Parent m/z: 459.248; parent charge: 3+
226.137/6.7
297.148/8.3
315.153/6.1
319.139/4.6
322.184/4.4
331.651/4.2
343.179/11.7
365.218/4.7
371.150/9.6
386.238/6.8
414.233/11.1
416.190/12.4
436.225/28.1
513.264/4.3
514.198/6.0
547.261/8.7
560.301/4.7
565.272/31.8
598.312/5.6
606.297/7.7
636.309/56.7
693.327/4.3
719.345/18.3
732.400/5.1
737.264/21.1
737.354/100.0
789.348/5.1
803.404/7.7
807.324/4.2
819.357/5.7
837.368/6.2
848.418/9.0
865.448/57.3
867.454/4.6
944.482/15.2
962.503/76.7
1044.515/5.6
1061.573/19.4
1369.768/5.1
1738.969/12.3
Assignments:
737.35 → y6+
962.50 → y8+
865.45 → y7+
636.31 → y5+
565.27 → y4+
436.23 → y3+
1061.57 → y9+
719.35 → y6-H2O+
944.48 → y8-H2O+
414.23 → b4+
848.42 → y7-NH3+
547.26 → y4-H2O+
386.24 → a4+
322.18 → y2+
Sequences that fit: {"ADKVPKTAENFR": "confident, 99%"}
Modifications: none; Molecular formula: C60H98N18O19; Calculated mass: 1374.7256 Da; Bond coverage: 8 of 11; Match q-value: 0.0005; Source protein: Peptidyl-prolyl cis-trans isomerase A (Ppia, P17742); Neutral mass: 1374.722 Da

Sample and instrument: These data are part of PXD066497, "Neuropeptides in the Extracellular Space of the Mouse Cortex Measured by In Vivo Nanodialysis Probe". The sample was prepared from Mus musculus. Which protease was used? None; the peptides were measured undigested. MS/MS acquired on timsTOF Pro.